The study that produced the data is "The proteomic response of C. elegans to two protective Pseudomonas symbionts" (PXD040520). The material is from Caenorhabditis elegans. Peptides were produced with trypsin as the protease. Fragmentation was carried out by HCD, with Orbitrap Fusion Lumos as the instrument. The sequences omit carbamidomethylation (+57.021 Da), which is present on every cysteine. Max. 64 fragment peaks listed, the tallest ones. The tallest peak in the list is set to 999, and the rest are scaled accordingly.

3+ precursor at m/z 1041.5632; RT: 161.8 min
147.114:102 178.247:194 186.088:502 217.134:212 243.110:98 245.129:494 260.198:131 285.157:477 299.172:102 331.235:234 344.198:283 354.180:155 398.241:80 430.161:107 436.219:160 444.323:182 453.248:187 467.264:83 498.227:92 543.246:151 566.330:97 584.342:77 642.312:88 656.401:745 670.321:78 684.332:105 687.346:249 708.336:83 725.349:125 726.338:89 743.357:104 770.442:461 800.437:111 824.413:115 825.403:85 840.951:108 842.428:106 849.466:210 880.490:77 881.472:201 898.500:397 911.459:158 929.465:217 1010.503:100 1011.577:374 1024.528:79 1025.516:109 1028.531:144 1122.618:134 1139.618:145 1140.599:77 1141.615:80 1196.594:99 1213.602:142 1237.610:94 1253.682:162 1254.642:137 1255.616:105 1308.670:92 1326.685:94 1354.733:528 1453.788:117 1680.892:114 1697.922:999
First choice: GQVLSVSIDEANLVPFVTNQLQNPDLALK - 99%
Modified residues: none; Molecular formula: C139H228N36O45; Matched intensity: 74%; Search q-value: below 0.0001; Taxon: Caenorhabditis elegans; Order not shown by the fragments: G1-Q2, S5-V6, S7-E10, A11-N12, P15-F16, N19-Q20, P24-D25
Fragment ions:
147.114 → y1
186.088 → b2
217.134 → internal PF-CO
243.110 → internal NQ
245.129 → internal PF
260.198 → y2
285.157 → b3
299.172 → internal ANL
331.235 → y3
344.198 → internal VPF
398.241 → b4
430.161 → internal DEAN
444.323 → y4
453.248 → internal LQNP
467.264 → b5-H2O
566.330 → b6-H2O
584.342 → b6
656.401 → y6
687.346 → internal PFVTNQ
770.442 → y7
840.951 → y15-NH3^2+
849.466 → y15^2+
880.490 → y8-H2O
881.472 → b9-H2O
898.500 → y8
1011.577 → y9
1028.531 → b10
1122.618 → y10-NH3
1196.594 → b12-NH3
1213.602 → b12
1253.682 → y11
1308.670 → b13-H2O
1326.685 → b13
1354.733 → y12
1453.788 → y13
1680.892 → y15-NH3
1697.922 → y15